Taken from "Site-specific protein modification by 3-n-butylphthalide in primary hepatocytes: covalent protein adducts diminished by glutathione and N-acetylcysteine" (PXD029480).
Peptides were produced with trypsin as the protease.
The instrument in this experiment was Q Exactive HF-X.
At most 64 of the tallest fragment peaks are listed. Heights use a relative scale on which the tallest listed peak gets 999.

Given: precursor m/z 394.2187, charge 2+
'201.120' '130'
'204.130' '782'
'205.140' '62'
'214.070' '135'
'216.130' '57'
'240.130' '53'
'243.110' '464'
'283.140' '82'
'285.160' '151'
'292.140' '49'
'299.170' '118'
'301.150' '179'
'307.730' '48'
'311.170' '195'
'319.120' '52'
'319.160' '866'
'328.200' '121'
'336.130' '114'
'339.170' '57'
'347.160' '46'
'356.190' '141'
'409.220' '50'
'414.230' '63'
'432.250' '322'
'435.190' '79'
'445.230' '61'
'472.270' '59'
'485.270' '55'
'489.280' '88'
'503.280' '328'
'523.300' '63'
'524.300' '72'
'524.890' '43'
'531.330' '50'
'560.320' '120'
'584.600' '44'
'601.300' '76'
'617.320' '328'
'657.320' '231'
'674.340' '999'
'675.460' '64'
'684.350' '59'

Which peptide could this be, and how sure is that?
LGNAIDGK
Confidence: 99%

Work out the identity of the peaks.
y7 at 674.340 | y3 at 319.160 | int(GNA) at 243.110 | y5 at 503.280 | y6 at 617.320 | y4 at 432.250 | y7-NH3 at 657.320 | y3-H2O at 301.150 | b3 at 285.160 | b4 at 356.190 | int(NAI) at 299.170 | y4-H2O at 414.230 | b4-NH3 at 339.170 | y5-H2O at 485.270

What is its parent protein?
ATP synthase F(1) complex subunit alpha, mitochondrial (Atp5f1a, P15999), residues 154 to 161; number of other genes with the same peptide: 1.

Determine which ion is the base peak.
Ion: y7. m/z: 674.340. Corresponds to the last 7 residues (GNAIDGK), charge 1+.